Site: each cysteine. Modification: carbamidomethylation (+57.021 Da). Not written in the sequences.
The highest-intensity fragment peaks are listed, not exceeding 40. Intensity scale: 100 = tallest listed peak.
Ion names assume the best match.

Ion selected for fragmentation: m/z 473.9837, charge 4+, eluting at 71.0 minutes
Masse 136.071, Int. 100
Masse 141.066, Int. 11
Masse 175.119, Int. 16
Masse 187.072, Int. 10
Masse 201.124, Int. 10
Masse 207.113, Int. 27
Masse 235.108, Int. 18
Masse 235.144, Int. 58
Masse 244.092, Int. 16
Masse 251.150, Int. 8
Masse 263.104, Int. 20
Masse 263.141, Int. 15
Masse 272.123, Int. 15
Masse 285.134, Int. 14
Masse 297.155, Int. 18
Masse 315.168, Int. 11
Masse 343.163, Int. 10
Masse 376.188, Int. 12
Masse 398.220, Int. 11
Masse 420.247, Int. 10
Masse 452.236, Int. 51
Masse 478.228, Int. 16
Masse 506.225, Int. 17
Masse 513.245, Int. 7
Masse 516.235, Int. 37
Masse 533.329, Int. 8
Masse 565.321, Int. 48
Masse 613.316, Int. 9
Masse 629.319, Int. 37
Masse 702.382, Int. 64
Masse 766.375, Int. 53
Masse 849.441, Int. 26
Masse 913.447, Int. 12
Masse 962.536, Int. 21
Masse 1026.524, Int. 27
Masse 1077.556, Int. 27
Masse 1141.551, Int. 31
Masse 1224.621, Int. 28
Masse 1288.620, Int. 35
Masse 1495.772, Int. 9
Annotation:
m/z 175.119: y1
m/z 516.235: y4
m/z 629.319: y5
m/z 315.168: y5++
m/z 766.375: y6
m/z 913.447: y7
m/z 1026.524: y8
m/z 1141.551: y9
m/z 1288.620: y10
m/z 263.141: b2
m/z 506.225: b5
m/z 452.236: y4-CH4SO
m/z 565.321: y5-CH4SO
m/z 702.382: y6-CH4SO
m/z 962.536: y8-CH4SO
m/z 1077.556: y9-CH4SO
m/z 1224.621: y10-CH4SO
m/z 235.144: a2
m/z 478.228: a5
m/z 244.092: int(ADG)
m/z 272.123: int(DGV)
m/z 343.163: int(ADGV)
m/z 376.188: int(FDL)
m/z 398.220: int(LFH)
m/z 513.245: int(DLFH)
Call: VYADGVFDLFHLGHM(ox)R
Confidence in the match: secure, 99%
Molecular formula: C87H125N23O23S
Error: +0.9 ppm
Matched intensity: 70%
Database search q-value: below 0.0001
Source protein: choline-phosphate cytidylyltransferase (SMACR_06307, A0A8S8ZWH1)
Organism: Sordaria macrospora
Precursor neutral mass: 1891.906 Da
Residues the ladder does not order: V1-Y2, A3-G5, G13-M15

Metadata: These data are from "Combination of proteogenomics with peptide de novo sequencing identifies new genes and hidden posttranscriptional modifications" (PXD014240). Organism of origin: Sordaria macrospora. Sample details: strain: R19027 (wild type); genotype: wild type; genome: PRJNA391581; material: mycelium; time: 7 days; medium: BMM liquid medium; method: trypsin digestion, pH 8. Digest: trypsin.